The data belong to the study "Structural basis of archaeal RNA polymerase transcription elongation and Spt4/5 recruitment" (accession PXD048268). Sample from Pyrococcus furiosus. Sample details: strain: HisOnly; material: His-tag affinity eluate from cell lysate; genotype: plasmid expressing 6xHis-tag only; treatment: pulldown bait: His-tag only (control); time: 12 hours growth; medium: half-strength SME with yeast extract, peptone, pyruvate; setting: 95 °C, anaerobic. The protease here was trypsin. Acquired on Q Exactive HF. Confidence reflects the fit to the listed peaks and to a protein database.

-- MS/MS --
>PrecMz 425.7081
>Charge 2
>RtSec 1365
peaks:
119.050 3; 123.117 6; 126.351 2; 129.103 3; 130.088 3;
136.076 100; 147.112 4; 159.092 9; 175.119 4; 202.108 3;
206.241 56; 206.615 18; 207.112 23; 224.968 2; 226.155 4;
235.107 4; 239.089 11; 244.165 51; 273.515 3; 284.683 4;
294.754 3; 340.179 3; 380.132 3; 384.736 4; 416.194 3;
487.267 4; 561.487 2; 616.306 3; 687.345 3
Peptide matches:
* YAEGWPK | 0.99
PTMs: none
Elemental formula: C41H55N9O11
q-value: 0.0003
Protein match: Serine hydroxymethyltransferase (glyA, Q8U039)
Taxon: Pyrococcus furiosus
Neutral mass: 849.402 Da
Residues whose order the peaks leave open: G4-W5
Annotated peaks: 147.112 y1 +K; 244.165 y2 +P; 487.267 y4 +GW; 616.306 y5 +E; 687.345 y6 +A; 235.107 b2 +YA; 129.103 y1-H2O; 130.088 y1-NH3; 226.155 y2-H2O; 207.112 a2; 136.076 immonium Y; 159.092 immonium W